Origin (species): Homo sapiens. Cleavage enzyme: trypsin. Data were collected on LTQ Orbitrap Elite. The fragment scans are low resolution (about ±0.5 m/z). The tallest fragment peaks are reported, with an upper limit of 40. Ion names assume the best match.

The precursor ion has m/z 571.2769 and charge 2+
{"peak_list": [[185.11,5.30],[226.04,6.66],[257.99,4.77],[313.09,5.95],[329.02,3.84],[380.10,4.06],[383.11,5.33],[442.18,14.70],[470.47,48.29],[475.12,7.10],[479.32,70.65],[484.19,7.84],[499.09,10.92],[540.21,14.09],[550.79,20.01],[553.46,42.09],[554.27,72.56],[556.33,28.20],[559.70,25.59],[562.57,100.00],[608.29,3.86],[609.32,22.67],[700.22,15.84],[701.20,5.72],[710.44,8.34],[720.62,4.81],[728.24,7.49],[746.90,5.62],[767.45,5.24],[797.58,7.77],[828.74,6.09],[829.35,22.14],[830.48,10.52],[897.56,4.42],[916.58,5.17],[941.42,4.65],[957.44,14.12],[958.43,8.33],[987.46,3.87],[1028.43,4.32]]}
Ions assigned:
226.04 → y2 +AK[Label:13C(6)15N(2)]
829.35 → y7
957.44 → y8 +Q
479.32 → y8^2+
1028.43 → y9 +A
185.11 → b2 +LA
313.09 → b3 +Q
987.46 → b9
442.18 → y4 or b4
554.27 → b5-NH3 or y5-NH3
700.22 → y6 or b6
562.57 → precursor-H2O^2+
830.48 → y7 isotope
958.43 → y8 isotope
Candidates:
1. LAQEEESEAK[Label:13C(6)15N(2)]: 99%
Error: +0.2 ppm; Share of listed intensity explained: 53%; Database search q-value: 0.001; Protein match: Pescadillo homolog (PES1, O00541); Protein positions: 524-533; Precursor neutral mass: 1140.539 Da